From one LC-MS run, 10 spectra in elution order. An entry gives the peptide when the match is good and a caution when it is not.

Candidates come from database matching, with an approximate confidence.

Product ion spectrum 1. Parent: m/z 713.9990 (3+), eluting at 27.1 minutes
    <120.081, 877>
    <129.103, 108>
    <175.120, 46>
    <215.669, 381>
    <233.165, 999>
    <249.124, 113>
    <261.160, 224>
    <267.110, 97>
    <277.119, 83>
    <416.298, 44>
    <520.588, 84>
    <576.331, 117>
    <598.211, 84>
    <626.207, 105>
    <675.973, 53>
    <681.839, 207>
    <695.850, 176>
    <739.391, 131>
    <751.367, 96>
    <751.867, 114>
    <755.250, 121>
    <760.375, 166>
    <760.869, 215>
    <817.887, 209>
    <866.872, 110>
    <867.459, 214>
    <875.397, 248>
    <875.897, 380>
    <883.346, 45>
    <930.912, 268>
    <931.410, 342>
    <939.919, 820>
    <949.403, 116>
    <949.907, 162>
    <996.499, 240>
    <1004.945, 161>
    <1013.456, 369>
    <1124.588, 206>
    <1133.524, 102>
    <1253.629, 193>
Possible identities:
1. LFEDDEHEKEQYC(+57.02)IRK isolated at M+1 | 0.99
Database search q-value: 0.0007
Protein match: PALM2-AKAP2 fusion protein (PALM2AKAP2, Q9Y2D5)
Identified fragments: 233.165 -> a2; 120.081 -> imm(F); 939.919 -> y14++; 875.897 -> y13++ 13C; 1013.456 -> y15++; 931.410 -> y14-NH3++; 930.912 -> y14-H2O++; 875.397 -> y13++; 996.499 -> y7; 261.160 -> b2; 760.869 -> y11++ 13C; 867.459 -> y6; 817.887 -> y12++; 1124.588 -> y8; 1253.629 -> y9; 695.850 -> y10++; 760.375 -> y11++; 1004.945 -> y15-NH3++; 739.391 -> y5; 576.331 -> y4; 751.867 -> y11-NH3++; 249.124 -> int FE-CO; 866.872 -> y13-NH3++; 129.103 -> y1-H2O; 267.110 -> int EH; 751.367 -> y11-H2O++; 277.119 -> int FE; 675.973 -> y15+++; 416.298 -> y3

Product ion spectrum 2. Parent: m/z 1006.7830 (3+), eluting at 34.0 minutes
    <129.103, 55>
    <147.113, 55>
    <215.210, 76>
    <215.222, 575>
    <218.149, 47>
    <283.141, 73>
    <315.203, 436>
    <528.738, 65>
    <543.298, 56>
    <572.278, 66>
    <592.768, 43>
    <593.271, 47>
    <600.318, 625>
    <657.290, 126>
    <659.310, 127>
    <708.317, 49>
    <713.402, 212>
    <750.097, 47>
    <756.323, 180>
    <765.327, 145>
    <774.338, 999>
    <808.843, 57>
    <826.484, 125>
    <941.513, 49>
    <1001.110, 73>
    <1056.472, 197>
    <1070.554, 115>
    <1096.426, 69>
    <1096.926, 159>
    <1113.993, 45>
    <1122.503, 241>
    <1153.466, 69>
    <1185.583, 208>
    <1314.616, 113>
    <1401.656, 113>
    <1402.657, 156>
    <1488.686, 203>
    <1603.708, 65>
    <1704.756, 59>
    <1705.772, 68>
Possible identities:
1. SDKGRDDPGQQETDSSEDEDIIGPMPAK isolated at M+1 | 0.99
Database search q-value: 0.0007
Protein match: GPALPP motifs-containing protein 1 (GPALPP1, Q8IXQ4)
Identified fragments: 774.338 -> b7; 600.318 -> y6; 315.203 -> y3; 1122.503 -> y21++; 713.402 -> y7; 1185.583 -> y11; 1488.686 -> y14; 1056.472 -> b10; 756.323 -> b7-H2O; 1096.926 -> b20++ 13C; 1402.657 -> y13 13C; 765.327 -> b14++; 659.310 -> b6; 657.290 -> b12++; 826.484 -> y8; 1070.554 -> y10; 1314.616 -> y12; 1401.656 -> y13; 283.141 -> int PGQ; 1096.426 -> b20++; 1705.772 -> y16 13C; 528.738 -> b10++; 1603.708 -> y15; 1704.756 -> y16; 808.843 -> b15++; 543.298 -> y5; 129.103 -> y1-H2O; 147.113 -> y1; 941.513 -> y9; 218.149 -> y2; 593.271 -> b11++ 13C; 1113.993 -> y21-NH3++; 592.768 -> b11++

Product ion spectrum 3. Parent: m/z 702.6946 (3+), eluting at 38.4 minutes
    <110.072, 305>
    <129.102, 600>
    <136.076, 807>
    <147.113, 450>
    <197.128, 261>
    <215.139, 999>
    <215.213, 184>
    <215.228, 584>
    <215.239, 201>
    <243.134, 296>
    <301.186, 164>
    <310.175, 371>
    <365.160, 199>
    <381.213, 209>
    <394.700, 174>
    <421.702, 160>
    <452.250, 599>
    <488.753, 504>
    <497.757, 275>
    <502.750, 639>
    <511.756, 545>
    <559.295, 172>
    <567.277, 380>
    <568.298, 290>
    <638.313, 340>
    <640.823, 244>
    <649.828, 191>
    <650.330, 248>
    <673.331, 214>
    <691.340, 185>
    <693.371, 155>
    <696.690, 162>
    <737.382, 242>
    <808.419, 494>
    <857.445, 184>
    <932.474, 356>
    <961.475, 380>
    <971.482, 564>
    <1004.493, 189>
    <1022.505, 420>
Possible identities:
1. ELYERPPHLYAVAN(+0.98)AAYK | 0.99
Precursor error: +1.8 ppm
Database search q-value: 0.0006
Protein match: Unconventional myosin-Ig (MYO1G, B0I1T2)
Identified fragments: 215.139 -> a2; 136.076 -> imm(Y); 502.750 -> b8-H2O++; 129.102 -> y1-H2O; 452.250 -> y4; 971.482 -> y9; 511.756 -> b8++; 808.419 -> y8; 147.113 -> y1; 1022.505 -> b8; 567.277 -> y5; 310.175 -> y2; 932.474 -> y16++; 638.313 -> y6; 110.072 -> imm(H); 243.134 -> b2; 568.298 -> b9++; 650.330 -> b10++ 13C; 640.823 -> b10-H2O++; 737.382 -> y7; 673.331 -> b5-H2O; 381.213 -> y3; 649.828 -> b10++; 1004.493 -> b8-H2O; 691.340 -> b5; 394.700 -> b6++; 559.295 -> b9-H2O++; 696.690 -> precursor-H2O+++

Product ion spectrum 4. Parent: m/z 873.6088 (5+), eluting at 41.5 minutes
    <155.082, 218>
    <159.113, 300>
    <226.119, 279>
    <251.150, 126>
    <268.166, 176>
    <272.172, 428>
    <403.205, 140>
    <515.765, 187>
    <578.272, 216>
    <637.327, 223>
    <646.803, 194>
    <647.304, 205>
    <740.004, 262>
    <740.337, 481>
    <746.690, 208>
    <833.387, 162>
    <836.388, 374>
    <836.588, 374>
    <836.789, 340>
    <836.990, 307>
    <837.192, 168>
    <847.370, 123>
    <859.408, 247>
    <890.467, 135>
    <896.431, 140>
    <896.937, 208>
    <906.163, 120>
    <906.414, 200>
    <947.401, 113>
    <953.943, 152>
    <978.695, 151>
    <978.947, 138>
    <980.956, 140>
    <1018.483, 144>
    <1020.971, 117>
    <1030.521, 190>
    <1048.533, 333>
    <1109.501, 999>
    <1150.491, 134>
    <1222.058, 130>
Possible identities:
1. SVPGITSTPHPM(+15.99)DHPSAFYSPPHN(+0.98)GLLTDHHESLDNDVAR isolated at M+1 | 0.60
Identified fragments: 159.113 -> a2; 859.408 -> y15-NH3++; 578.272 -> y10++; 746.690 -> y20+++; 896.937 -> y16++ 13C; 647.304 -> y11++ 13C; 646.803 -> y11++; 953.943 -> y17++; 1018.483 -> y9; 896.431 -> y16++

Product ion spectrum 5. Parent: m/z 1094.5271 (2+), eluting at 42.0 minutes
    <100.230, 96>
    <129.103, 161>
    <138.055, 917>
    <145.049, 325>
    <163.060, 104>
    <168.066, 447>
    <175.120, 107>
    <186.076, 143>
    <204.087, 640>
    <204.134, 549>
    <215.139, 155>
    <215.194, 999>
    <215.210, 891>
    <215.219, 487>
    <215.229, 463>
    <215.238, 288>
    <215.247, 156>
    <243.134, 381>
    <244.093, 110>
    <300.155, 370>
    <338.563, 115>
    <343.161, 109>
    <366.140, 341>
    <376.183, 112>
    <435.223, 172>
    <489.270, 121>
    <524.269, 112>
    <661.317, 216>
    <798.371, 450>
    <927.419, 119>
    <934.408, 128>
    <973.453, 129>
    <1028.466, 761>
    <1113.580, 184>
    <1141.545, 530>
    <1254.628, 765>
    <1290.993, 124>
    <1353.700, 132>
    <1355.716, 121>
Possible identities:
1. IEGYEDQVLITEHGDLGN(+0.98)GK | 0.98
Precursor error: +3.0 ppm
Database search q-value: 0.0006
Protein match: F-actin-capping protein subunit alpha-2 (CAPZA2, P47755)
Identified fragments: 1254.628 -> y12; 1028.466 -> y10; 204.134 -> y2; 1141.545 -> y11; 798.371 -> y8; 243.134 -> b2; 300.155 -> b3; 661.317 -> y7; 129.103 -> y1-H2O; 215.139 -> a2; 1353.700 -> y13; 973.453 -> y18++; 934.408 -> b8; 489.270 -> y5; 927.419 -> y9; 376.183 -> y4; 343.161 -> int DQV

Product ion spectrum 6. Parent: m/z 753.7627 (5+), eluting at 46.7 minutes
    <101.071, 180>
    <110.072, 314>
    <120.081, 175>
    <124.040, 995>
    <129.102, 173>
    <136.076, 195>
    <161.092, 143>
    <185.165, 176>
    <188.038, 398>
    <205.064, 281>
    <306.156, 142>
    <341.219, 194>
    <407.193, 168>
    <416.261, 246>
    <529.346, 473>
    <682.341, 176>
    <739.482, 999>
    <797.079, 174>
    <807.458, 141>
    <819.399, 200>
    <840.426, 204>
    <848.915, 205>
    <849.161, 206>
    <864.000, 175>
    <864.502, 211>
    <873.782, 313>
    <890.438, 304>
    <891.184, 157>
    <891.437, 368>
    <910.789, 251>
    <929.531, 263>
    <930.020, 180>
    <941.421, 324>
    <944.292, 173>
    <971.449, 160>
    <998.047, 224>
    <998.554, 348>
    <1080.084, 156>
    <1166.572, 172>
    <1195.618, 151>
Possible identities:
1. GM(+15.99)PAHFSDSAQTEAC(+57.02)YHMLSRPQPPPDPLLLQR isolated at M+1 | 0.90
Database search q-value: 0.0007
Protein match: Fermitin family homolog 3 (FERMT3, Q86UX7)
Identified fragments: 739.482 -> y6; 529.346 -> y4; 998.554 -> y17++ 13C; 110.072 -> imm(H); 873.782 -> y22+++; 205.064 -> b2; 416.261 -> y3; 998.047 -> y17++; 864.502 -> y15++ 13C; 136.076 -> imm(Y); 101.071 -> imm(Q); 864.000 -> y15++; 120.081 -> imm(F); 797.079 -> y20+++; 407.193 -> int PPPD; 306.156 -> int PAH; 807.458 -> y14++

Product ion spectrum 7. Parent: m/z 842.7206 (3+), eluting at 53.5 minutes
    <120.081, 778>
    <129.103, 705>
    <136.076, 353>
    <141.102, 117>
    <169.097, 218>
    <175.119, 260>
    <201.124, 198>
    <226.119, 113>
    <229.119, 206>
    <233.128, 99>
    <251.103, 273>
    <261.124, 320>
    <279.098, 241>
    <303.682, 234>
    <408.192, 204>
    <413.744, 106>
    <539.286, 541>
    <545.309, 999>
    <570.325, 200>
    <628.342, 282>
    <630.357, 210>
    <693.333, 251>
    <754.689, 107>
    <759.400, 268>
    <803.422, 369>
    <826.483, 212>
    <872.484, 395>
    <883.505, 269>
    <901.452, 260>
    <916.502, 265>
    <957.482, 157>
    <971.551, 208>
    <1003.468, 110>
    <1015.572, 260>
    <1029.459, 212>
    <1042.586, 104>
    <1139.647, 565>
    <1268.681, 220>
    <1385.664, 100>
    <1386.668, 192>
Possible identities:
1. DYLEDQQGGREFWPQEVWSR isolated at M+1 | 0.35
Identified fragments: 120.081 -> imm(F); 136.076 -> imm(Y); 251.103 -> a2; 175.119 -> y1; 901.452 -> y7; 279.098 -> b2

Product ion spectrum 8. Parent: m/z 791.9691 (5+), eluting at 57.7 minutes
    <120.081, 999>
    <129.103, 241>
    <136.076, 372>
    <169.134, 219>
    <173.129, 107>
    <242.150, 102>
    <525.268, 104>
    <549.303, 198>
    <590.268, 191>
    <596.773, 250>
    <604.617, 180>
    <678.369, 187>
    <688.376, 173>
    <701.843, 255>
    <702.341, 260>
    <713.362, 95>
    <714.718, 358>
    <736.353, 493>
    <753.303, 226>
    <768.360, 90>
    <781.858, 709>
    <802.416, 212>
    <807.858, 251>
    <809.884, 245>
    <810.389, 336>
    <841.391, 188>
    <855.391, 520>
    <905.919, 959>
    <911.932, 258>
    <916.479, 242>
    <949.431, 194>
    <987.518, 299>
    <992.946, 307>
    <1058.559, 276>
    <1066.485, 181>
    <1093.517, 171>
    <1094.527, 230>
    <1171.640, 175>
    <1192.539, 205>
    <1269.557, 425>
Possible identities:
1. YVHDDGRVSYPLC(+57.02)FIFSSPVGC(+57.02)KPEQQMMYAGSK isolated at M+2 | 0.90
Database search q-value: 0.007
Protein match: Glia maturation factor gamma (GMFG, O60234)
Identified fragments: 120.081 -> imm(F); 905.919 -> y16++; 781.858 -> b13++; 855.391 -> b14++; 1269.557 -> y11; 136.076 -> imm(Y); 992.946 -> y18++; 702.341 -> b12++ 13C; 911.932 -> b15++; 701.843 -> b12++; 807.858 -> y14++; 596.773 -> b10++; 129.103 -> y1-H2O; 1192.539 -> b10; 949.431 -> y17++; 1066.485 -> y19++; 525.268 -> y5

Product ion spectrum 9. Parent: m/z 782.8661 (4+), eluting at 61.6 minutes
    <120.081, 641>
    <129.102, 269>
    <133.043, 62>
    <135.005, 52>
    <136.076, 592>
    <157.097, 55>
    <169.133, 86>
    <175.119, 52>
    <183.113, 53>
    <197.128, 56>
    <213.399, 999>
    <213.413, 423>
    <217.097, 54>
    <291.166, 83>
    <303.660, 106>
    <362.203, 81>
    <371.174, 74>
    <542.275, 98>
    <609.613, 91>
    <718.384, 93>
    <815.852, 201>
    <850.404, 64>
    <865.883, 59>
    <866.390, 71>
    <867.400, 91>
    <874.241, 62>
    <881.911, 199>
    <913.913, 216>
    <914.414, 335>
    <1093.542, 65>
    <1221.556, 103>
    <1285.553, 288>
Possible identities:
1. VSYPLC(+57.02)FIFSSPVGC(+57.02)KPEQQM(+15.99)MYAGSK isolated at M+1 | 0.35
2. VSYPLC(+57.02)FIFSSPVGC(+57.02)KPEQQMM(+15.99)YAGSK isolated at M+1 | 0.25
Same sequence; the site is what is uncertain.
Identified fragments, taking the likeliest candidate: 120.081 -> imm(F); 136.076 -> imm(Y); 914.414 -> y16++ 13C; 1285.553 -> y11; 129.102 -> y1-H2O; 913.913 -> y16++; 815.852 -> y14++; 881.911 -> y16-CH4SO++; 1221.556 -> y11-CH4SO; 542.275 -> int PVGC(+57.02)K; 867.400 -> b7; 609.613 -> y16+++; 291.166 -> y3; 362.203 -> y4; 371.174 -> int PLC(+57.02); 133.043 -> imm(C(cam))

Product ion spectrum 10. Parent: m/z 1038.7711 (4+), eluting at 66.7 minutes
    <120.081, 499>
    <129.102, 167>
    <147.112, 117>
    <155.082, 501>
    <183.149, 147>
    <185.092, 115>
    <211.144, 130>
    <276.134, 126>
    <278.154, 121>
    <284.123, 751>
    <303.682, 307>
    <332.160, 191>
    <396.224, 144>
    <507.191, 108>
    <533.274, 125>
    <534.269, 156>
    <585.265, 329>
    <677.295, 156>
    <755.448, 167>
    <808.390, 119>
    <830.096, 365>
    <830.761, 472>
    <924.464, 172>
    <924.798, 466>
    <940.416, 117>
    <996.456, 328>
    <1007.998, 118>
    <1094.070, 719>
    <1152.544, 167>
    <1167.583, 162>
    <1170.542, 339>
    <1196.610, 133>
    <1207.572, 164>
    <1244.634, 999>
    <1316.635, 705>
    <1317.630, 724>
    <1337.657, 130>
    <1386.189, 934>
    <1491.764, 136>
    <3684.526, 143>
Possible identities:
1. EMYTLGITNFPIPGEPGFPLNAIYAKPANKQEDEVMR isolated at M+1 | 0.90
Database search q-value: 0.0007
Protein match: Actin-related protein 2/3 complex subunit 3 (ARPC3, O15145)
Identified fragments: 1244.634 -> y22++; 1386.189 -> y25++; 284.123 -> int PGE; 1317.630 -> y11 13C; 1094.070 -> y19++; 1316.635 -> y11; 155.082 -> int PG; 120.081 -> imm(F); 924.798 -> y25+++ 13C; 830.096 -> y22+++; 1170.542 -> b10; 585.265 -> int PGEPGF; 924.464 -> y25+++; 1152.544 -> b10-H2O; 1167.583 -> y20++; 677.295 -> b6-H2O; 534.269 -> y4; 183.149 -> int PI-CO; 396.224 -> int PLNA; 211.144 -> int PI; 1337.657 -> y24++; 808.390 -> b7; 507.191 -> b4-H2O

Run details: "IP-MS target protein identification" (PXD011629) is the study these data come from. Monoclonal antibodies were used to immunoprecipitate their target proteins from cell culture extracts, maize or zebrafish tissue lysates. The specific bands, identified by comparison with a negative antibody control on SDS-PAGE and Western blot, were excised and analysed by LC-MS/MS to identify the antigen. Experimental condition: material: SDS-PAGE gel band of immunoprecipitate; treatment: immunoprecipitation with monoclonal antibody; extract: antibody pull-down, in-gel digest. Digested with trypsin. Ions fragmented via HCD.